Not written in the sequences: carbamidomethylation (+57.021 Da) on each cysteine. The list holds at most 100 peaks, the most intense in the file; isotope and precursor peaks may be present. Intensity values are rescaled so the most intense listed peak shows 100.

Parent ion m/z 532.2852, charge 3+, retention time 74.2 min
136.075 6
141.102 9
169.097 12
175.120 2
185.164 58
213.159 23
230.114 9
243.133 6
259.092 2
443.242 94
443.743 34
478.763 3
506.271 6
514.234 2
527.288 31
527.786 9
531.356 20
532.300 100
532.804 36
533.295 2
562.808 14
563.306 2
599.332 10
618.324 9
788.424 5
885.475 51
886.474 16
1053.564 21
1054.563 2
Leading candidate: VLEEAPAPGIDEKAR
Probability: 0.99
Mods: none | Monoisotopic mass: 1593.8362 Da | Share of listed intensity explained: 68% | Precursor neutral mass: 1593.834 Da | Residues the ladder does not order: V1-L2, G9-I10, D11-A14
Assigned peaks: 443.242 y8++; 185.164 a2; 885.475 y8; 443.743 y8++ iso1; 527.288 y10++; 213.159 b2; 1053.564 y10; 886.474 y8 iso1; 562.808 y11++; 169.097 internal AP; 527.786 y10++ iso1; 618.324 y5; 141.102 internal AP-CO; 243.133 internal LE; 788.424 y7; 478.763 y9++; 1054.563 y10 iso1; 175.120 y1; 563.306 y11++ iso1; 259.092 internal EE

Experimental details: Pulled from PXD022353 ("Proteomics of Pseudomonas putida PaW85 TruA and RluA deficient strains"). The origin of the sample is Pseudomonas putida KT2440. The sample: strain: PaW85 (KT2440 isogenic); material: whole cells; genotype: wild type; medium: M9 glucose + casamino acids; time: mid-log phase. Proteolysis was carried out with trypsin. Which instrument? LTQ Orbitrap XL.